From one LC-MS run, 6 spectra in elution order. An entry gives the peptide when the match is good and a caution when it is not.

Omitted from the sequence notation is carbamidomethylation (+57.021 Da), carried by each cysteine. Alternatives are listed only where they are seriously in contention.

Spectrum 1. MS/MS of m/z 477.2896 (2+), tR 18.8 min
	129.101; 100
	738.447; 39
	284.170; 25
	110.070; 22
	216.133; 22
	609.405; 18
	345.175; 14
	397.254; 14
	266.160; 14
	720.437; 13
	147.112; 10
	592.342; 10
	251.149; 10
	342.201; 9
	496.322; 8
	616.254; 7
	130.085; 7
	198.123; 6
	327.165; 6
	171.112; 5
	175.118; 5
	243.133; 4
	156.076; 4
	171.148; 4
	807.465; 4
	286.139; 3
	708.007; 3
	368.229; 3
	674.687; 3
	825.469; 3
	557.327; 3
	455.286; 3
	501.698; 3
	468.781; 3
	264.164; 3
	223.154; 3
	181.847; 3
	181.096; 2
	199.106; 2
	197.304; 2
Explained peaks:
110.07,immonium H
129.10,y1-H2O
130.09,y1-NH3
147.11,y1
198.12,b2-H2O
199.11,b2-NH3
216.13,b2
223.15,int(LH-CO)
243.13,int(EI)
251.15,int(LH)
266.16,y2-H2O
284.17,y2
327.17,b3-H2O
342.20,int(EIV)
345.18,b3
397.25,y3
455.29,int(EIVL)
468.78,precursor-NH3++
496.32,y4
557.33,b5
609.41,y5
720.44,y6-H2O
738.45,y6
807.47,b7
Assignment: SKEIVLHK (confidence 99%)
Bonds covered: 6 of 7
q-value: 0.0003

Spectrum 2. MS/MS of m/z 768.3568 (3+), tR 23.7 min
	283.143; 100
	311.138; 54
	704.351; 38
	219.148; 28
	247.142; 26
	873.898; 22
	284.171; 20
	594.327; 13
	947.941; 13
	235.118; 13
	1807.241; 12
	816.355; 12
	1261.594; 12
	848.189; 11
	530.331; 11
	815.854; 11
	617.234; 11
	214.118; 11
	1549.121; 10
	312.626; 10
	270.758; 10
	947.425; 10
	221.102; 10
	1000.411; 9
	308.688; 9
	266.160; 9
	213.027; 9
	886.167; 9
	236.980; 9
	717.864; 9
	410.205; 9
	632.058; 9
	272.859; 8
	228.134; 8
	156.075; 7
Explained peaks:
219.15,int(FV-CO)
228.13,int(VQ)
247.14,int(FV)
266.16,y2-H2O
283.14,a2
284.17,y2
311.14,b2
410.21,b3
815.85,y13-NH3++
816.36,y13-NH3++ isotope
873.90,y14++
947.43,y15++
1261.59,y10
Assignment: YFVFVQEESHTEEKHEHK (confidence 90%)
Bonds covered: 5 of 17
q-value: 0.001

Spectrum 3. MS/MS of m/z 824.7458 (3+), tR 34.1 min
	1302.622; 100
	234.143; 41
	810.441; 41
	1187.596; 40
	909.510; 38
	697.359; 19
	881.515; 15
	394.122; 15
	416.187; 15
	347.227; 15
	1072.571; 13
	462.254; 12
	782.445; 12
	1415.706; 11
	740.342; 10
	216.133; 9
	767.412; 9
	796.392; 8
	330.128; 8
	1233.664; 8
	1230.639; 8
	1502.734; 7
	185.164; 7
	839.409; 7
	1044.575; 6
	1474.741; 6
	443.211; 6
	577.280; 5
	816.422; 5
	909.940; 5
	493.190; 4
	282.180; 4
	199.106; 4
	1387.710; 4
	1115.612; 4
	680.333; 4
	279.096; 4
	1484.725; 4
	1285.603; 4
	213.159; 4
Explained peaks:
185.16,a2
213.16,b2
443.21,b4
796.39,y14++
Assignment: LVDDVIPEPLGGAHYDRETTFK (confidence 60%)
Probably co-isolated: DSGRPALIVYDDLSK [z=2] - y2 234.14, y3 347.23, b4 416.19, y4 462.25, y5 577.28, b7 697.36, y6 740.34, b8 810.44, y7 839.41, b9 909.51

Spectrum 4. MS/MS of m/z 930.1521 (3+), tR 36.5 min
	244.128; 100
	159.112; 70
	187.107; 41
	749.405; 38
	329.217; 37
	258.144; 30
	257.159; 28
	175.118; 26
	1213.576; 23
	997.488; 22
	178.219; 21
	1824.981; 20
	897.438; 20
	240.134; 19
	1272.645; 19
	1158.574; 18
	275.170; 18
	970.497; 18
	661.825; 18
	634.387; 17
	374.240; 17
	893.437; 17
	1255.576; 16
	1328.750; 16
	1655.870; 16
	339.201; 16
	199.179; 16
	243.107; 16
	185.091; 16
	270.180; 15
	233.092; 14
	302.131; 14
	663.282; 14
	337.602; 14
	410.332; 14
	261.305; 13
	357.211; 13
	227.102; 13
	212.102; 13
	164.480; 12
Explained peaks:
159.11,a2
187.11,b2
243.11,int(NQ)
244.13,b3
257.16,y2-H2O
258.14,y2-NH3
270.18,int(VGI)
275.17,y2
329.22,a4
339.20,b4-H2O
357.21,b4
374.24,y3
634.39,y5
1158.57,y20-NH3++
1824.98,y16-CH4SO
Assignment: SVGIVTNQTGIM[Oxidation]EDKTHLVDFLVQK (confidence 90%)
Bonds covered: 6 of 24
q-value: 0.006

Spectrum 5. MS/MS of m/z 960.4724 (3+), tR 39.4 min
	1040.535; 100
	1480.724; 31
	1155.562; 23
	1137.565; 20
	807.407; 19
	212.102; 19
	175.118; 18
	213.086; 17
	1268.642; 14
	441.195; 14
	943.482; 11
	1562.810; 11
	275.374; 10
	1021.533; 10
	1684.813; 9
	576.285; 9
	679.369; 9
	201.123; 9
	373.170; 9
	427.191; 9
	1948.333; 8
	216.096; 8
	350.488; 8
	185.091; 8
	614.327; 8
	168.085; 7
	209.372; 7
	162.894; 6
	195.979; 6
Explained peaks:
175.12,y1
185.09,b3-NH3++
212.10,int(NP)
213.09,int(PD)
216.10,int(SQ)
427.19,int(PNSQ)
441.20,int(PDLD)
614.33,b5-H2O
679.37,y5
943.48,y7
1040.54,y8
1155.56,y9
1268.64,y10
1480.72,y12
Assignment: EKQVFQVNPNSQPDLDPYTYLVER (confidence 90%)
Bonds covered: 7 of 23
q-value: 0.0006

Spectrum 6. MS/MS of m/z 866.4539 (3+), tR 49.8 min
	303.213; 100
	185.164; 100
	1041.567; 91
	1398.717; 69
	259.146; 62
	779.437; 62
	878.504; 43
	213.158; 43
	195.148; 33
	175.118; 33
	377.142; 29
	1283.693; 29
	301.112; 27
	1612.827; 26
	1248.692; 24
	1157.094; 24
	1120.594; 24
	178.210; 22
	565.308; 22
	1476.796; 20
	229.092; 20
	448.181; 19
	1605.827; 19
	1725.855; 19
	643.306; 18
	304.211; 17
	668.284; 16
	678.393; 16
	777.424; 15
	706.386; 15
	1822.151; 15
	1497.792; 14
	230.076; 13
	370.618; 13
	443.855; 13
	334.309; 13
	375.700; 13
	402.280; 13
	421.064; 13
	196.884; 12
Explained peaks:
175.12,y1
185.16,a2
195.15,b2-H2O
213.16,b2
229.09,int(NN)
230.08,int(DN)
301.11,int(DNA)
303.21,y2
377.14,int(FDN)
448.18,int(FDNA)
565.31,y4
643.31,b6-NH3
678.39,y5
779.44,y6
878.50,y7
1041.57,y8
1283.69,y10
1398.72,y11
1497.79,y12
1725.86,y14
Assignment: VIFDNALVNNVDEIYVTIFDKR (confidence 99%)
Bonds covered: 12 of 21
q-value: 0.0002

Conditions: Source organism: Flavobacterium johnsoniae UW101. Sample conditions: strain: UW101; material: soluble fraction; extract: SDS-PAGE gel bands, trypsin digest. Proteolysis was carried out with trypsin. The instrument in this experiment was Orbitrap Fusion Lumos.